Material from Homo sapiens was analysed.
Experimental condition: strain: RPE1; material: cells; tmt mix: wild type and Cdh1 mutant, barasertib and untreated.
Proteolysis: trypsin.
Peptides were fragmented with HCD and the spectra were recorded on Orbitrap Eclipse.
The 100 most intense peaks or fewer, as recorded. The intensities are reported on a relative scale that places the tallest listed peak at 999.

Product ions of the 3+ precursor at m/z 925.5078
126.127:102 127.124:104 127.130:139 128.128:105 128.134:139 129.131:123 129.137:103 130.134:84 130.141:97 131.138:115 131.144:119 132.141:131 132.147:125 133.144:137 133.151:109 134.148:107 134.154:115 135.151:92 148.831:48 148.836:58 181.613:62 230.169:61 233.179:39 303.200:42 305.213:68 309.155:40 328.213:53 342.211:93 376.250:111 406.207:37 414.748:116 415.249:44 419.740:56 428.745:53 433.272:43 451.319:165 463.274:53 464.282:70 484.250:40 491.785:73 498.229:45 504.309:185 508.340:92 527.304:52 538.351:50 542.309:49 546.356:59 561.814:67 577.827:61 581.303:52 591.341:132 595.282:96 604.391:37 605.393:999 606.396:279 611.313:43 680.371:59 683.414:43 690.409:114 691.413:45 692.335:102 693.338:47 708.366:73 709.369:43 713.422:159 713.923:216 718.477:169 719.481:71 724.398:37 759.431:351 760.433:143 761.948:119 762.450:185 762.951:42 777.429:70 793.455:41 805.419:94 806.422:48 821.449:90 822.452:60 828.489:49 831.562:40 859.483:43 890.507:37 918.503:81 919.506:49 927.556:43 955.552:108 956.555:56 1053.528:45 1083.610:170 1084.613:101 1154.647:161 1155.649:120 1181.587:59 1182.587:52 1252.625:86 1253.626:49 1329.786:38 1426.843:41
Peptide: (tmtpro)-AQSVS(ph)PVQAPPPGGSAQLLPGK(tmtpro) 0.99
Elemental formula: C108[13C]14H203N28[15N]4O38P
Calculated monoisotopic mass: 2773.5025 Da
Precursor error: -0.3 ppm
Matched intensity: 72%
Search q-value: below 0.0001
Species: Homo sapiens
Measured neutral mass: 2773.502 Da
Fragment matches: y3 605.393, b5-H3PO4 759.431, y3 isotope 606.396, y12^2 isotope 713.923, b2 504.309, y13^2 isotope 762.450, b8-H3PO4 1083.610, y4 718.477, y1 451.319, b9-H3PO4 1154.647, y12^2 713.422, b5-H3PO4 isotope 760.433, tag reporter 128.134, tag reporter 127.130, tag reporter 133.144, b3 591.341, tag reporter 132.141, tag reporter 132.147, tag reporter 129.131, b9-H3PO4 isotope 1155.649, tag reporter 131.144, y13^2 761.948, tag reporter 131.138, tag reporter 134.154, b4 690.409, b1 376.250, tag reporter 133.151, b7-H3PO4 955.552, tag reporter 134.148, tag reporter 128.128, tag reporter 127.124, tag reporter 129.137, tag reporter 126.127, b8-H3PO4 isotope 1084.613, tag reporter 130.141, tag reporter 135.151, y2 508.340, b9 1252.625, tag reporter 130.134, y4 isotope 719.481, cleaved tag 305.213, b8 1181.587, b7-H3PO4 isotope 956.555, b8 isotope 1182.587, b9 isotope 1253.626, b7 1053.528, b4 isotope 691.413, int(PGGSAQ) 498.229, y13^2 2nd isotope 762.951, y3^2 303.200, int(PPGG) 309.155, y5 831.562, int(PPPGG) 406.207